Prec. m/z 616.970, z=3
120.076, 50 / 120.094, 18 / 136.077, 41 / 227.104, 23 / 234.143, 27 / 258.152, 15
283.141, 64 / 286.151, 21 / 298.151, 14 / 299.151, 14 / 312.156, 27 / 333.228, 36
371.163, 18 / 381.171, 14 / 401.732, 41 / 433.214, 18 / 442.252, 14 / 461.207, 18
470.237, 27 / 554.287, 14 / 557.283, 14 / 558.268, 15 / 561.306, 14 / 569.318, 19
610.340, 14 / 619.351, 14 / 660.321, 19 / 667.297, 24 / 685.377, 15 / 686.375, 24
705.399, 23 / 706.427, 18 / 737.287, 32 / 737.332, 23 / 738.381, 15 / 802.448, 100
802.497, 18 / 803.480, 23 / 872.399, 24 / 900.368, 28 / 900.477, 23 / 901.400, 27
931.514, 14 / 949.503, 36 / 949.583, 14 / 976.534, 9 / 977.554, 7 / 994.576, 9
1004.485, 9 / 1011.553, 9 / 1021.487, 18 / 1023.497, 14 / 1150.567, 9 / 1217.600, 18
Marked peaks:
234.14,y2 +SK
705.40,y6
802.45,y7 +P
401.73,y7++
949.50,y8 +F
900.37,b7
931.51,y8-H2O
283.14,a2
470.24,int(PSWV)
136.08,Imm-Y
Best candidate: YFEPEAYFPSWVVSK
Assignment confidence: 0.90
Modified residues: none | Formula: C92H121N17O24 | Intensity explained: 33% | Cleavages seen: 4 of 14 | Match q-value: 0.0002 | From protein: FERM domain-containing protein 6 (FRMD6, Q96NE9) | Location: 176-190 | Taxon: Homo sapiens

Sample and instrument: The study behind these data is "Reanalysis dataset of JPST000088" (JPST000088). Derived from Homo sapiens. Enzyme used for proteolysis: trypsin. Instrument used: TripleTOF 5600.